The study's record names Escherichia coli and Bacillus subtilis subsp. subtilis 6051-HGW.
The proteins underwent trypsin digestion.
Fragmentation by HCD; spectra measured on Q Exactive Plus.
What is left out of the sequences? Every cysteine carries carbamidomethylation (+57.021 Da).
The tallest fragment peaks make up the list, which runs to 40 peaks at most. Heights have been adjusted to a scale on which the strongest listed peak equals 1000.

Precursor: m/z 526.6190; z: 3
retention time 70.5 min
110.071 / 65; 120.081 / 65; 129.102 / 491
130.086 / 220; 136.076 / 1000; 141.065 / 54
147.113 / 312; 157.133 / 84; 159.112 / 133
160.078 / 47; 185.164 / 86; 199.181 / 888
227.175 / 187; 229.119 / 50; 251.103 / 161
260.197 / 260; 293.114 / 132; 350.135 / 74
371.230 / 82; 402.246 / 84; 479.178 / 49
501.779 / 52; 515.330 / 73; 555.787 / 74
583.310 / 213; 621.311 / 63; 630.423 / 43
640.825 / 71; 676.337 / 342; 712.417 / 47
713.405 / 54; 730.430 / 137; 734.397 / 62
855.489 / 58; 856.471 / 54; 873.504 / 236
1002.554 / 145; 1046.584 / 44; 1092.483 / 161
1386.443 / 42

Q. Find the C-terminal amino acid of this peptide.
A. Lysine (K)

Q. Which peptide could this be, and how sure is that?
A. {"IIADYEQDLKEIK": 0.99}

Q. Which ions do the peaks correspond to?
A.
129.102 → y_1-H2O
130.086 → y_1-NH3
136.076 → imm. Y
147.113 → y_1
199.181 → a_2
227.175 → b_2
229.119 → int(DL)
260.197 → y_2
293.114 → int(YE)
350.135 → int(ADY)
371.230 → y_3-H2O
479.178 → int(ADYE)
501.779 → y_8++
583.310 → y_9++
630.423 → y_5
640.825 → y_10++
676.337 → y_11++
855.489 → y_7-H2O
856.471 → y_7-NH3
873.504 → y_7
1002.554 → y_8

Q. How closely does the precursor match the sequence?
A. The error is +0.2 ppm relative to the theoretical m/z of 526.6189.

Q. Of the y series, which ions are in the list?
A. y1, y2, y5, y7, y8, y9, y10 and y11.

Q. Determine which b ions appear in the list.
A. b2.

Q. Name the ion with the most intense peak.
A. Peak m/z 136.076 -> imm. Y: the immonium ion of tyrosine.